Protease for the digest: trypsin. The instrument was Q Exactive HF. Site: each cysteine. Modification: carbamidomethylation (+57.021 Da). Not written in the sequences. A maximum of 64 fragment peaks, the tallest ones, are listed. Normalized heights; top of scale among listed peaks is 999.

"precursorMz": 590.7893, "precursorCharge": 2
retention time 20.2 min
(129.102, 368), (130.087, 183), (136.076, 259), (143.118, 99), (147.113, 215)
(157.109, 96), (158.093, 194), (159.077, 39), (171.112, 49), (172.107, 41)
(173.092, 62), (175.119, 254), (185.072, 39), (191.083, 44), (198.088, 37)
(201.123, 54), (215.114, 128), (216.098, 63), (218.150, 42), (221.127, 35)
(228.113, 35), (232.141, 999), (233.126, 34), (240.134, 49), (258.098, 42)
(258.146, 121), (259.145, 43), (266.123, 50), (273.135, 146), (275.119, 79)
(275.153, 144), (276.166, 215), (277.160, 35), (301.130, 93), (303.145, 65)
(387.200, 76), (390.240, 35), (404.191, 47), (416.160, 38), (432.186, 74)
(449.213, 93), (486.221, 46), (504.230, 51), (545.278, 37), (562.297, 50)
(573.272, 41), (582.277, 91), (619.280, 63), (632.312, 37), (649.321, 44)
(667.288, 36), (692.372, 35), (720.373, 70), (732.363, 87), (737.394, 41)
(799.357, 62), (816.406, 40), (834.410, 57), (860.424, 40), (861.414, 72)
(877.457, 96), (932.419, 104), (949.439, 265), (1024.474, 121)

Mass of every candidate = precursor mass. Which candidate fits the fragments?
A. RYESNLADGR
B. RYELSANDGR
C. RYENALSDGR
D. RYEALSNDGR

RYELSANDGR, candidate B. Ion types: b and y; matched: 8 for A, 11 for B, 8 for C and 9 for D.

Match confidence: near certain, 99%
Labelled peaks:
- imm Y, 136.076
- y1-18, 157.109
- y1-17, 158.093
- int SA, 159.077
- y1, 175.119
- int LS, 201.123
- y2-17, 215.114
- y2, 232.141
- b2-17, 303.145
- b3-17, 432.186
- b3, 449.213
- y9-17^2+, 504.230
- b4-17, 545.278
- b4, 562.297
- precursor-17^2+, 582.277
- y6, 619.280
- b5-17, 632.312
- a6, 692.372
- b6, 720.373
- y7, 732.363
- b7-18, 816.406
- b7, 834.410
- y8, 861.414
- b8-17, 932.419
- b8, 949.439
- y9, 1024.474